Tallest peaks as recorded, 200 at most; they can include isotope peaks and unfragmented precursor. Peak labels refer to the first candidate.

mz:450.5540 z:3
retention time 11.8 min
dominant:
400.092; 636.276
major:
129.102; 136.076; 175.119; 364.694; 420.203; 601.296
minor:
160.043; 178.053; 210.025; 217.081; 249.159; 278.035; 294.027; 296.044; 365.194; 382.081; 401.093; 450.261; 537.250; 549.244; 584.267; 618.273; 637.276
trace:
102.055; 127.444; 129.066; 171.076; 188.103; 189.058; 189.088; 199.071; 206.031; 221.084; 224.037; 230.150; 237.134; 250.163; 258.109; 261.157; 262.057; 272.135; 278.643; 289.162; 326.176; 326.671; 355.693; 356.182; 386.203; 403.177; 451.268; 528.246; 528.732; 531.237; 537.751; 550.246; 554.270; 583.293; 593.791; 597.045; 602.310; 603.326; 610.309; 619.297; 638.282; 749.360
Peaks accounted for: y1 175.12, y2 289.16, y3 420.20, y4 549.24, y5 636.28, y6 749.36, b5 601.30, y2-NH3 272.14, y3-NH3 403.18, y4-H2O 531.24, b2-NH3 199.07, b5-NH3 584.27, a2 188.10, internal KQE 386.20, Imm-E 102.06, y4 M+1 550.25, y5 M+1 637.28, y5 M+2 638.28
Peptide: NTKQEISEMNR
Certainty: 0.99
Other candidates: none found
PTMs: none
Chemical formula: C53H92N18O21S
Error: -0.3 ppm
Share of listed intensity explained: 35%
Bonds covered: 6 of 10
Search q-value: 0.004
Source protein: Keratin, type II cytoskeletal 75 (KRT75, O95678)
Order not fixed by the main ion series: N1-E5

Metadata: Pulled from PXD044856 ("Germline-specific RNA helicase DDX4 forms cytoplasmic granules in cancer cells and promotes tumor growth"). Source species: Homo sapiens. Digestion: trypsin. MS2 spectra: HCD, acquired on LTQ Orbitrap Elite.